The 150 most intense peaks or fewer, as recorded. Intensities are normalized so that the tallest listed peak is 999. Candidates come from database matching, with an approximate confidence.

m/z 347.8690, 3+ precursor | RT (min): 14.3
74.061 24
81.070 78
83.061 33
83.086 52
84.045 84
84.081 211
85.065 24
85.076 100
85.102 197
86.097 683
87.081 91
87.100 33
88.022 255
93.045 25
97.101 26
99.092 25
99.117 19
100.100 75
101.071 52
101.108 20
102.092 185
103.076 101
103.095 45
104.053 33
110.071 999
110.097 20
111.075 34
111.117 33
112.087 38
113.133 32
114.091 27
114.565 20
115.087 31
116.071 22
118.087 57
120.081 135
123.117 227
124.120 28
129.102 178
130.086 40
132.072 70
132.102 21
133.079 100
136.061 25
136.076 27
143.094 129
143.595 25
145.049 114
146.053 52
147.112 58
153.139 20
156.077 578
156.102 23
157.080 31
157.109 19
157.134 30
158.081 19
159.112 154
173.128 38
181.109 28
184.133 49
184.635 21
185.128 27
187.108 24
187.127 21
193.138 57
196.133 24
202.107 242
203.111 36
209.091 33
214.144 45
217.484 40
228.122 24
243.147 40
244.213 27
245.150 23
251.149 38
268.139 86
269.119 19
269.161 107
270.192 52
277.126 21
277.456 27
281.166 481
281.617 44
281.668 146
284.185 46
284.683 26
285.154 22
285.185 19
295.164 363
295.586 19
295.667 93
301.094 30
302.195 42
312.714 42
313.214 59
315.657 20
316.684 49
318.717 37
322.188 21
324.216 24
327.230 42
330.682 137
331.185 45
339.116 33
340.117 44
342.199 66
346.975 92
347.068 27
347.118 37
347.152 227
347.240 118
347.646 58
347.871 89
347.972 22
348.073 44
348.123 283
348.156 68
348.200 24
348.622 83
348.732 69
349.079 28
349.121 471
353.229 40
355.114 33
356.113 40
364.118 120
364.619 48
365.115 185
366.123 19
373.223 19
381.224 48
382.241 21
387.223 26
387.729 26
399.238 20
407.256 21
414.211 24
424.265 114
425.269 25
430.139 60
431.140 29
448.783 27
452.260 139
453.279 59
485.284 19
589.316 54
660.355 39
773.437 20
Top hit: (pyro)-QRLAHALLH
Reliability: 0.98
Other candidates: none
Formula: C47H76N16O11
Error: -2.7 ppm
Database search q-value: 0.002
Organism: Homo sapiens
Observed mass: 1040.585 Da
Residues the ladder does not order: Q1-R2
Fragment annotation: a1 at 84.045 | Imm-L/I at 86.097 | Imm-L/I iso1 at 87.100 | Imm-Q at 101.071 | Imm-H at 110.071 | Imm-H iso1 at 111.075 | Imm-R-NH3 at 112.087 | y1 at 156.077 | y1 iso1 at 157.080 | y2-H2O at 251.149 | b2 at 268.139 | y2 at 269.161 | b5^2+ at 295.164 | b5^2+ iso1 at 295.667 | internal-LAH at 322.188 | b6^2+ at 330.682 | b6^2+ iso1 at 331.185 | prec^3+ at 347.871 | a3 at 353.229 | b3 at 381.224 | y3 at 382.241 | b7^2+ at 387.223 | b7^2+ iso1 at 387.729 | a4 at 424.265 | a4 iso1 at 425.269 | b4 at 452.260 | y4 at 453.279 | b5 at 589.316 | b6 at 660.355 | b7 at 773.437

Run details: Source species: Homo sapiens. Recorded for this sample: material: kidney tumour tissue; clinical group: renal cell carcinoma; extract: HLA class I immunopeptides (W6/32 immunoprecipitation); fraction: 3. Enzyme: none (no digestion step). Source instrument: Q Exactive HF.